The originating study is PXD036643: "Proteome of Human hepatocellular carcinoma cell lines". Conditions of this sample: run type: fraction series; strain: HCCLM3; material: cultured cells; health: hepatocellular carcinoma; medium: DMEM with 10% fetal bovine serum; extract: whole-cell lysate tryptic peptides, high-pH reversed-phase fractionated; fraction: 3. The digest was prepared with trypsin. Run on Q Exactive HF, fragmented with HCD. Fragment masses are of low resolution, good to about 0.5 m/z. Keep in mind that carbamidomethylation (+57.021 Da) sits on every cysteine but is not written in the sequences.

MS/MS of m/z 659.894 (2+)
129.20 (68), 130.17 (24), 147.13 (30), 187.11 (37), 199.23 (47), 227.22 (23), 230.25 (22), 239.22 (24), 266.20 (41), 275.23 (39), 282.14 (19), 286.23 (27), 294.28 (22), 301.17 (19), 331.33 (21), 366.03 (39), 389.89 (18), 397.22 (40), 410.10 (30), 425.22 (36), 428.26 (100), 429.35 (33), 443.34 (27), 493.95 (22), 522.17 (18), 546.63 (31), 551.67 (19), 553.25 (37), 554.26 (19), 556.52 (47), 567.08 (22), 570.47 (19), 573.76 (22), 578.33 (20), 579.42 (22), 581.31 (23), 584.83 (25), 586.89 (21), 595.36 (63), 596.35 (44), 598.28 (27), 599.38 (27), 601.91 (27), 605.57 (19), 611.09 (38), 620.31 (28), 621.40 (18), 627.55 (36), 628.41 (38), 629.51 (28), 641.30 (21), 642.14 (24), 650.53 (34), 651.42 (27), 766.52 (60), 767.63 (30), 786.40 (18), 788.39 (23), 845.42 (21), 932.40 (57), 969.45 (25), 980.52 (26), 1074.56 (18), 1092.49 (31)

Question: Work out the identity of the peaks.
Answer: {"147.13": "y1", "331.33": "y3", "428.26": "y4", "556.52": "y5", "766.52": "y7", "567.08": "y10(2+)", "187.11": "b2", "425.22": "b4", "553.25": "b5", "586.89": "b11(2+)", "129.20": "y1-18", "397.22": "a4", "429.35": "y4+i", "767.63": "y7+i"}

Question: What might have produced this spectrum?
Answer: GETHKPLKPALK (confidence 0.99)